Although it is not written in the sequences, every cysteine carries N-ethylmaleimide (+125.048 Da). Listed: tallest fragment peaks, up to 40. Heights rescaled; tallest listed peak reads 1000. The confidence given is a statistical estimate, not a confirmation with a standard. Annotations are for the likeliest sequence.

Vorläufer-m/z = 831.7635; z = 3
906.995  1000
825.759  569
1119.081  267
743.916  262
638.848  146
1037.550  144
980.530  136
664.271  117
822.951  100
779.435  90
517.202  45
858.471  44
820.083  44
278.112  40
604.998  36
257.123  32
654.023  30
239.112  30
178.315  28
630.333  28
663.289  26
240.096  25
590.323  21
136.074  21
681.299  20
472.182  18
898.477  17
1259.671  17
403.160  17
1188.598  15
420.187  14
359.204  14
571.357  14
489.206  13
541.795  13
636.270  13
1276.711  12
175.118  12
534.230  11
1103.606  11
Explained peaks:
175.118 → y1 +R
541.795 → y10 2+
590.323 → y11 2+ +P
638.848 → y12 2+ +P
743.916 → y14 2+ +PL
779.435 → y15 2+ +A
822.951 → y16 2+ +S
858.471 → y17 2+ +A
906.995 → y18 2+ +P
980.530 → y19 2+ +F
1037.550 → y20 2+ +N
1119.081 → y21 2+ +Y
257.123 → b2 +QQ
420.187 → b3 +Y
534.230 → b4 +N
681.299 → b5 +F
1259.671 → y12-NH3
630.333 → y12-NH3 2+
898.477 → y18-NH3 2+
239.112 → b2-H2O
240.096 → b2-NH3
403.160 → b3-NH3
517.202 → b4-NH3
663.289 → b5-H2O
664.271 → b5-NH3
825.759 → precursor-H2O 3+
278.112 → int(YN)
136.074 → Imm-Y
Sequences that fit:
* QQYNFPASAPLPPPGQRPFPGAR, 99%
Precursor mass error: -1.1 ppm
Bond coverage: 12 of 22
Measured neutral mass: 2492.269 Da

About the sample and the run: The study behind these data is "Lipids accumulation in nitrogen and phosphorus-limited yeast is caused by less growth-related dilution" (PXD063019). Organisms in this study: Yarrowia lipolytica and Rhodotorula toruloides. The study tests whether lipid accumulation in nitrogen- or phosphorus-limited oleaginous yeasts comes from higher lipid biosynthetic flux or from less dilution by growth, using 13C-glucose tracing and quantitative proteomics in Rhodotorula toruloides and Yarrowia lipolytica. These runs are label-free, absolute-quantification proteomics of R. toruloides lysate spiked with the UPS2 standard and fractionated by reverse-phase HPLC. Sample details: strain: IFO0880; material: cells; method: label-free data-dependent acquisition, Orbitrap Fusion Lumos. The protein sample was treated with trypsin for digestion. MS/MS fragmentation: HCD.